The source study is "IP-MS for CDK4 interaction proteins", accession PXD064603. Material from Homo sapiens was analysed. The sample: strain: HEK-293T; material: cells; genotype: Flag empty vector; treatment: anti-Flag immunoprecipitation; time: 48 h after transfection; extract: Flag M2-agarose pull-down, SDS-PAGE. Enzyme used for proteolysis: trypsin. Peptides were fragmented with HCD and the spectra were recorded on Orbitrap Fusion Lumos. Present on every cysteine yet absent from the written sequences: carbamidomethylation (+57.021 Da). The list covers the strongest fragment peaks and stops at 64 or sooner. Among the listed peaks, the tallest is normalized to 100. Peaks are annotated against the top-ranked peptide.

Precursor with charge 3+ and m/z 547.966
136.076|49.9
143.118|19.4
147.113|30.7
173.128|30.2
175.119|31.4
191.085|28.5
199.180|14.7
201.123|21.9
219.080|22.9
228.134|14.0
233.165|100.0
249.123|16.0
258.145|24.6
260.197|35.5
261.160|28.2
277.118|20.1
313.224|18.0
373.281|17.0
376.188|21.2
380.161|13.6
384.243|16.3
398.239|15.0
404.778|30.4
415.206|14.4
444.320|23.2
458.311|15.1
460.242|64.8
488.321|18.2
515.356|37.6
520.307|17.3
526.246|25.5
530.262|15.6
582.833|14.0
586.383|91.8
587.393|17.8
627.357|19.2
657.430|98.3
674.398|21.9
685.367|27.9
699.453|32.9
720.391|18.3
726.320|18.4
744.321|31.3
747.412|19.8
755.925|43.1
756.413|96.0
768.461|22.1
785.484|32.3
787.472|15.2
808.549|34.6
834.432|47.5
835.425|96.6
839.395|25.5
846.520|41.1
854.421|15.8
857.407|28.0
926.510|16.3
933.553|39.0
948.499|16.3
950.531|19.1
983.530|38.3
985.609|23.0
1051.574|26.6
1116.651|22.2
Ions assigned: 147.113 -> y1 +K, 260.197 -> y2 +L, 373.281 -> y3 +L, 444.320 -> y4 +A, 515.356 -> y5 +A, 586.383 -> y6 +A, 657.430 -> y7 +A, 785.484 -> y8 +Q, 985.609 -> y10 +SL, 1116.651 -> y11 +M, 627.357 -> y12(2+) +H, 755.925 -> y15(2+) +SVA, 219.080 -> b2 +MS, 526.246 -> b5 +VAH, 744.321 -> b7 +MS, 857.407 -> b8 +L, 768.461 -> y8-NH3, 747.412 -> y15-NH3(2+), 839.395 -> b8-H2O, 191.085 -> a2, 258.145 -> internal SVA
Assignment: MSVAHMSLQAAAALLK
Reliability: 0.99
Modified residues: none; Explained intensity: 36%; Bond coverage: 14 of 15; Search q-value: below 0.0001; Source protein: Inactive rhomboid protein 2 (RHBDF2, Q6PJF5); Position in protein: 238-253; Organism: Homo sapiens; Precursor neutral mass: 1640.876 Da; Order taken from the database: V3-A4